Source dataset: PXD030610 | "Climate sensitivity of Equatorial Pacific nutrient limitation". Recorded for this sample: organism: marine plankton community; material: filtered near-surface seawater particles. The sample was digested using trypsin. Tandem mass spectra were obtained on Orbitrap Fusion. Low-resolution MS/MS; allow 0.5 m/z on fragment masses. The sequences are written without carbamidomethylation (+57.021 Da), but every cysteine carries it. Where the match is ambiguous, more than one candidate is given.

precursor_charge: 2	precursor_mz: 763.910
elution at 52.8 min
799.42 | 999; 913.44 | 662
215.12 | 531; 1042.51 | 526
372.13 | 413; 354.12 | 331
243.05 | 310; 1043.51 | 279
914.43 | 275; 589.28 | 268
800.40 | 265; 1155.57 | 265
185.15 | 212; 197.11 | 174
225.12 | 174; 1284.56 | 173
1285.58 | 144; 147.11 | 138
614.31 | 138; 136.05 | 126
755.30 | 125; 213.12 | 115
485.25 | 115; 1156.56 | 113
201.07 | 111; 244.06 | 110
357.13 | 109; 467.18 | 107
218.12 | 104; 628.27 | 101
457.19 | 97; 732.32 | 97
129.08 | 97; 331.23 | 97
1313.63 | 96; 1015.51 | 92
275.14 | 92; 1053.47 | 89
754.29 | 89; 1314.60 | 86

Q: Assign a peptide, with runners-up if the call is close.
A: EIEIENPISNLGAK (firm)

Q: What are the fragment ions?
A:
799.42 → y8
913.44 → y9
215.12 → a2
1042.51 → y10
372.13 → b3
354.12 → b3-H2O
243.05 → b2
1043.51 → y10 isotope
914.43 → y9 isotope
589.28 → y6
800.40 → y8 isotope
1155.57 → y11
225.12 → b2-H2O
1284.56 → y12
1285.58 → y12 isotope
147.11 → y1
614.31 → b5
485.25 → b4
1156.56 → y11 isotope
201.07 → y2-NH3
467.18 → b4-H2O
218.12 → y2
457.19 → a4 or y9^2
129.08 → y1-H2O
275.14 → y3

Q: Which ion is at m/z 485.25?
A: The ion at m/z 485.25 is b4, corresponding to the first 4 residues (EIEI), charge 1+.

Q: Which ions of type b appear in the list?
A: b2, b3, b4 and b5.

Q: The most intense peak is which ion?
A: m/z 799.42 is y8: the last 8 residues (PISNLGAK), charge 1+.

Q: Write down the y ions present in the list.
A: y1, y2, y3, y6, y8, y9, y10, y11 and y12.